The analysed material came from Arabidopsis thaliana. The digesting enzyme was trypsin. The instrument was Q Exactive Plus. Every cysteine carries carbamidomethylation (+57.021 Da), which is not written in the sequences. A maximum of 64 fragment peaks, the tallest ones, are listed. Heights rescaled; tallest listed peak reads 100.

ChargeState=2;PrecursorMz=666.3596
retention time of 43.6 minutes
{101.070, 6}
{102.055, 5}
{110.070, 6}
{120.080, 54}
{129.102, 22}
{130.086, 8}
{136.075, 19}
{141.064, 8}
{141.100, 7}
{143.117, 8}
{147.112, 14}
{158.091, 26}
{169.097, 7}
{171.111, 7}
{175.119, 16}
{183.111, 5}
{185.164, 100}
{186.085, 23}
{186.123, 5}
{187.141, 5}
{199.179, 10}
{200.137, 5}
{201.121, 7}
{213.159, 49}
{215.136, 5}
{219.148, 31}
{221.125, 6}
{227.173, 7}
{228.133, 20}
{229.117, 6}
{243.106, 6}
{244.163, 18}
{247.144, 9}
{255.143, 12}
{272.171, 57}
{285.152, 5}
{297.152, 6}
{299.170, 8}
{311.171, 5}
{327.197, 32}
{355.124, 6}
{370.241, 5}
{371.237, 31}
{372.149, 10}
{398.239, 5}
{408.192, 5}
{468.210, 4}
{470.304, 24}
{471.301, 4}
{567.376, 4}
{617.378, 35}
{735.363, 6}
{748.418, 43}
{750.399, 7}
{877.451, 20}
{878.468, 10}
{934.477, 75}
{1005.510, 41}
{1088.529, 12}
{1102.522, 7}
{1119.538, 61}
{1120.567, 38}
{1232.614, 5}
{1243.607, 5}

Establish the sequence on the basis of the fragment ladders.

Precursor m/z 666.3596 at 2+ works out to 1330.705 Da neutral mass.

For the y series, read from the C-terminus and start from water plus a proton (19.018):
y1 175.119: +156.101 = R
y2 272.171: +97.052 = P
y3 371.237: +99.066 = V
y4 470.304: +99.067 = V
y5 617.378: +147.074 = F
y6 748.418: +131.040 = M
y7 877.451: +129.033 = E
y8 934.477: +57.026 = G
y9 1005.510: +71.033 = A
Last y -> MH+ (whole peptide): 326.20 = residues not identified by this step

From a start of one proton (1.007), the b ions read from the N-terminal end:
b2 213.159: +212.152 = possibly L/I + V (order not shown)
b3 327.197: +114.038 = N
b4 398.239: +71.042 = A

Putting the steps together: {212.152}NAGEMFVVPR. This is not a full sequence.

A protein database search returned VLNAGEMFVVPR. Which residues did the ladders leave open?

VL accounts for the 212.152 gap (calc. 212.152).
The peptide's calculated mass is 1330.707 Da.

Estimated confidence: firm
Peak assignments:
185.16: a2
934.48: y8
272.17: y2
120.08: imm F
213.16: b2
748.42: y6
1005.51: y9
617.38: y5
327.20: b3
371.24: y3
219.15: internal FV-CO
158.09: y1-NH3
470.30: y4
186.09: internal NA
877.45: y7
228.13: internal LN
175.12: y1
255.14: y2-NH3
372.15: internal NAGE
247.14: internal FV
299.17: internal LNA
1102.52: y10-NH3
243.11: internal NAG
398.24: b4
200.14: internal LN-CO
102.06: imm E
370.24: a4